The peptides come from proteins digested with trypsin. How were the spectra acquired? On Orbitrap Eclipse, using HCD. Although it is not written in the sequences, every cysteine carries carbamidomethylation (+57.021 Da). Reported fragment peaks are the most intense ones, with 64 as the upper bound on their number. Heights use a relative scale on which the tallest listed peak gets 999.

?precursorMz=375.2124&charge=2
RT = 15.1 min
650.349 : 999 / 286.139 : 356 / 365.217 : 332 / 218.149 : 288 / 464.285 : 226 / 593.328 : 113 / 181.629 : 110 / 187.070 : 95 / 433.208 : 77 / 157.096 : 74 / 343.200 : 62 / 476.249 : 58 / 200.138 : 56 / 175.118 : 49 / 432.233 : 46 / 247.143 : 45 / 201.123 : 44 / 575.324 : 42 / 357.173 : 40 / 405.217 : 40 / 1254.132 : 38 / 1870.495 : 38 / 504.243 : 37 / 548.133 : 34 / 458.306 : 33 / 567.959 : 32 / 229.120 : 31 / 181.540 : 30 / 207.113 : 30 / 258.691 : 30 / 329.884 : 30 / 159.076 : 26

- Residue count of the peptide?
  Residue count: 7.

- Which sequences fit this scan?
  1. VGEVFAK (99%)

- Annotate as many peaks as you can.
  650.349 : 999 [y6] / 286.139 : 356 [b3] / 365.217 : 332 [y3] / 218.149 : 288 [y2] / 464.285 : 226 [y4] / 593.328 : 113 [y5] / 181.629 : 110 [?] / 187.070 : 95 [GE internal] / 433.208 : 77 [GEVF internal] / 157.096 : 74 [b2] / 343.200 : 62 [?] / 476.249 : 58 [?] / 200.138 : 56 [y2-H2O] / 175.118 : 49 [?] / 432.233 : 46 [?] / 247.143 : 45 [VF internal] / 201.123 : 44 [y2-NH3] / 575.324 : 42 [?] / 357.173 : 40 [?] / 405.217 : 40 [?] / 1254.132 : 38 [?] / 1870.495 : 38 [?] / 504.243 : 37 [?] / 548.133 : 34 [?] / 458.306 : 33 [?] / 567.959 : 32 [?] / 229.120 : 31 [EV internal] / 181.540 : 30 [?] / 207.113 : 30 [?] / 258.691 : 30 [?] / 329.884 : 30 [?] / 159.076 : 26 [GE-CO internal]

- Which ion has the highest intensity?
  m/z 650.349: y6, the last 6 residues (GEVFAK), charge 1+.

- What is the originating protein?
  ATP-dependent (S)-NAD(P)H-hydrate dehydratase (NNR2, P36059), residues 328 to 334.

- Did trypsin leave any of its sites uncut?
  No missed sites.

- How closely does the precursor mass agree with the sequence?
  The m/z calculates to 375.2132, so the error is -2.3 ppm.